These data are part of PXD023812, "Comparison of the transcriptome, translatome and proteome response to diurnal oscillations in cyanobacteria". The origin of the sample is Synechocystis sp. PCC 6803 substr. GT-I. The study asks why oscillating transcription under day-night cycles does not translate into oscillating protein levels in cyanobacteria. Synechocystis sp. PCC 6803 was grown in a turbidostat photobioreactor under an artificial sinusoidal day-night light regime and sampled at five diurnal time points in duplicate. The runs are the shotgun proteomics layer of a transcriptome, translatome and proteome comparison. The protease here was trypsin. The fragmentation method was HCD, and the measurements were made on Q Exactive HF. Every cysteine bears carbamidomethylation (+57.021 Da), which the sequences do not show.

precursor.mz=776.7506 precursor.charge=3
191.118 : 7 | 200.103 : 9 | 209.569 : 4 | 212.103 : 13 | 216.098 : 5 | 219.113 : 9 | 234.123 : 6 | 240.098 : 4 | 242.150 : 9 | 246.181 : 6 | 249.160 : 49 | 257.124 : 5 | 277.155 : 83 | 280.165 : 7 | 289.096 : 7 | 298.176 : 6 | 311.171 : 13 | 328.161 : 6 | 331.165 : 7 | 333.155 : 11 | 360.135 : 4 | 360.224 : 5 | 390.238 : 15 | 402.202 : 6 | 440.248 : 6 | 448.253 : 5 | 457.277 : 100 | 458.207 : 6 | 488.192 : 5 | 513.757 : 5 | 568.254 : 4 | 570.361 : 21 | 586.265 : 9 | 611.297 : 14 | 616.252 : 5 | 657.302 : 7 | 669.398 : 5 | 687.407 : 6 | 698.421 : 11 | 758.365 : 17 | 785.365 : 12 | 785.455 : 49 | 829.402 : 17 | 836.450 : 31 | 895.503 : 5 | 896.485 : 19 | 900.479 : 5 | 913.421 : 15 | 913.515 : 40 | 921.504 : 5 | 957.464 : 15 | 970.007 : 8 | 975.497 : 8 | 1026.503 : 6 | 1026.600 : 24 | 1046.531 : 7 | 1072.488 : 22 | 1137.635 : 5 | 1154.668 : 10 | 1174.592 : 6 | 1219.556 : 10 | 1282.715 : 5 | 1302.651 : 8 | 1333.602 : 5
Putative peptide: YLLPSICGAAQQLQSQLPNVK [0.99]
PTMs: only the fixed ones
Molecular formula: C103H170N28O31S
Theoretical neutral mass: 2327.2308 Da
Precursor mass error: -0.3 ppm
Intensity explained: 69%
Bonds covered: 14 of 20
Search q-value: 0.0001
Taxon: Synechocystis sp.
Peak assignments:
200.103  AQ internal
212.103  PN internal
216.098  QS internal
242.150  QL internal
246.181  y2
249.160  a2
257.124  QQ internal
277.155  b2
280.165  LPS-H2O internal
289.096  CGA internal
298.176  LPS internal
311.171  PNV internal
328.161  AQQ internal
360.135  CGAA internal
360.224  y3
390.238  b3
440.248  y4-NH3
448.253  y8-H2O++
457.277  y4
458.207  PSIC internal
570.361  y5
586.265  PSICGA internal
669.398  b6-H2O
687.407  b6
698.421  y6
785.455  y7
895.503  y8-H2O
896.485  y8-NH3
913.515  y8
970.007  y18++
975.497  b9
1026.600  y9
1046.531  b10
1137.635  y10-NH3
1174.592  b11
1282.715  y11
1302.651  b12